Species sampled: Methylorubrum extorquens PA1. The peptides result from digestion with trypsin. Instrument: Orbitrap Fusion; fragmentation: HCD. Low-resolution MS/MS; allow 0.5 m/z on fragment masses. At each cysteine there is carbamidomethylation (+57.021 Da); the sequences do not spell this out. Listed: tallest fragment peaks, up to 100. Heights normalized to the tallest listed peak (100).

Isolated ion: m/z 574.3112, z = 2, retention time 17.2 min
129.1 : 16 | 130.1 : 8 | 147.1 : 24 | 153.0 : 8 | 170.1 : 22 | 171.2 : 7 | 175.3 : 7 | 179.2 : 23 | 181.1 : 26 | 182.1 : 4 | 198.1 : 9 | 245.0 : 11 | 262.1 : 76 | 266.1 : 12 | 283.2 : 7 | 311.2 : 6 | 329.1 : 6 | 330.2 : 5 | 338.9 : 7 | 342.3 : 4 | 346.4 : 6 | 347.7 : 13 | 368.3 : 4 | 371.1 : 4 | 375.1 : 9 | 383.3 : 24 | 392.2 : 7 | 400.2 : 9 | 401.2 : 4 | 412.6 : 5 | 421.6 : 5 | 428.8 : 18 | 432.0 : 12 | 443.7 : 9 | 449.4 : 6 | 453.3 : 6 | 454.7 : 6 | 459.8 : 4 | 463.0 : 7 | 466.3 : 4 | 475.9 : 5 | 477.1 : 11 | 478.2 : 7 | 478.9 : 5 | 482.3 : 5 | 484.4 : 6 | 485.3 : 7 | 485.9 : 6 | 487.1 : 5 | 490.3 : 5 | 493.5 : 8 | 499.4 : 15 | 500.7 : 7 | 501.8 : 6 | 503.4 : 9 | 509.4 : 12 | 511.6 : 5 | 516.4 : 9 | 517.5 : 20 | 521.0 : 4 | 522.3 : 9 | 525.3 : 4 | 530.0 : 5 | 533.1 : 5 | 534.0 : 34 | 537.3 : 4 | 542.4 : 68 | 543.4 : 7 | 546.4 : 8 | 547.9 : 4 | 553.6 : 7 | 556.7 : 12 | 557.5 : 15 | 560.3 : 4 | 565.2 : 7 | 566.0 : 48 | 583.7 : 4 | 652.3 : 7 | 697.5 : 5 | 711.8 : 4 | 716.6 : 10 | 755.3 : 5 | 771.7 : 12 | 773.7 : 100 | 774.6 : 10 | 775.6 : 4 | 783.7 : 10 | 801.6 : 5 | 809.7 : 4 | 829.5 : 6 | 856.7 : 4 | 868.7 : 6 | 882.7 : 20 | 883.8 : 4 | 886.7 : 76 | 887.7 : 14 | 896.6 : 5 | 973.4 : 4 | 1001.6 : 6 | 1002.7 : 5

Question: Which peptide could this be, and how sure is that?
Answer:
1. NM[+15.9949]IGAEQLKK - 99%

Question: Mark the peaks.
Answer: y1 = 147.1 | b2-NH3 = 245.0 | b2 = 262.1 | b3 = 375.1 | b4 = 432.0 | b5-H2O = 485.3 | y4-NH3 = 499.4 | b5 = 503.4 | y4 = 516.4 | y9++ = 517.5 | y6 = 716.6 | y7 = 773.7 | y7 M+1 = 774.6 | y8 = 886.7 | y8 M+1 = 887.7 | b9 = 1001.6

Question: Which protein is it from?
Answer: D-2-hydroxyacid dehydrogenase (KEC54_10190, A0AAX3WJW5), residues 209 to 218 (other genes whose proteins hold it: 1).

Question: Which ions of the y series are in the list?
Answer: y1, y4, y6, y7, y8 and y9.